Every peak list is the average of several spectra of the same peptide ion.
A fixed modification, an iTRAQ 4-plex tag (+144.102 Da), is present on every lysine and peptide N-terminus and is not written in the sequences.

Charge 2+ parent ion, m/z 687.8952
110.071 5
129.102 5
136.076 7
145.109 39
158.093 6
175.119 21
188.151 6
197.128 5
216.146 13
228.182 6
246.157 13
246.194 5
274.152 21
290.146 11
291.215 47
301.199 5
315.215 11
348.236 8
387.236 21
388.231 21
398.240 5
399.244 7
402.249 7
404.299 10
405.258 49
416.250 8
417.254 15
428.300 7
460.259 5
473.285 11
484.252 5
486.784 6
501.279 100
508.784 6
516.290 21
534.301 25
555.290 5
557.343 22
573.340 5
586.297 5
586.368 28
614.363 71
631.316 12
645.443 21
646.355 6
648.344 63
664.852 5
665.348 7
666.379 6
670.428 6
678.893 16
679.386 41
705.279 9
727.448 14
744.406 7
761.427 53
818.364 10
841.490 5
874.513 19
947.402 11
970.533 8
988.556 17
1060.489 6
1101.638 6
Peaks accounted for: y1 = 291.215 | y2 = 405.258 | y3 = 534.301 | y4 = 648.344 | y5 = 761.427 | y6 = 874.513 | y7 = 988.556 | y8 = 1101.638 | b1 = 274.152 | b2 = 387.236 | b3 = 501.279 | b4 = 614.363 | b5 = 727.448 | b6 = 841.490 | b7 = 970.533 | y2-NH3 = 388.231 | y3-H2O = 516.290 | y4-NH3 = 631.316 | y5-NH3 = 744.406 | b3-NH3 = 484.252 | a1 = 246.157 | a3 = 473.285 | a4 = 586.368 | precursor-H2O(2+) = 678.893 | precursor-NH3(2+) = 679.386 | cleaved tag = 145.109
Top hit: EINILNENK [0.99]
Mods: only the fixed ones
Molecular formula: C54[13C]6H103N15[15N]2O19
Theoretical neutral mass: 1373.7758 Da
Explained intensity: 70%
Backbone bonds with an ion: 8 of 8
Residues the ladder does not order: none

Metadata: Sample from Plasmodium falciparum. Acquired with HCD fragmentation.